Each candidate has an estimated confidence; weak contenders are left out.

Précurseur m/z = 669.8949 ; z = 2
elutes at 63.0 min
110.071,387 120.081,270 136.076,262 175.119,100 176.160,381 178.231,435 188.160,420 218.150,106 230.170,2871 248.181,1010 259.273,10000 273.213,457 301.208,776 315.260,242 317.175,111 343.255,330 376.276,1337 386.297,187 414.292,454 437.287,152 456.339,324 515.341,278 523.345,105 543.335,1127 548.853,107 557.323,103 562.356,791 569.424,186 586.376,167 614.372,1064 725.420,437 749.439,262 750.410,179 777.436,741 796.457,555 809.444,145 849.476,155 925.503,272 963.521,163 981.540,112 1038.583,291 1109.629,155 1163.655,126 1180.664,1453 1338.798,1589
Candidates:
  (+229.16)-ALEAYWK(+229.16): 99%
Calculated monoisotopic mass: 1337.7749 Da; Mass error: +0.2 ppm; Explained intensity: 40%; Bond coverage: 6 of 6; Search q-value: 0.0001; Protein match: 5-methyltetrahydropteroyltriglutamate--homocysteine methyltransferase (metE, P80877); Organism: Bacillus subtilis; Observed mass: 1337.775 Da; Order not shown by the fragments: none
Labelled peaks: 136.076 -> Imm-Y; 230.170 -> whole tag; 273.213 -> a_1; 301.208 -> b_1; 376.276 -> y_1; 386.297 -> a_2; 414.292 -> b_2; 515.341 -> a_3; 543.335 -> b_3; 562.356 -> y_2; 586.376 -> a_4; 614.372 -> b_4; 725.420 -> y_3; 749.439 -> a_5; 777.436 -> b_5; 796.457 -> y_4; 925.503 -> y_5; 963.521 -> b_6; 1038.583 -> y_6

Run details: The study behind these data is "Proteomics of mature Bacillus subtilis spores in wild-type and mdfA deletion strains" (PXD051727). Sample species: Bacillus subtilis PY79. Experimental condition: strain: PY79; material: mature spores; extract: high pH reversed-phase peptide fraction; fraction: 5. Digest: trypsin. For these measurements the instrument was Orbitrap Fusion.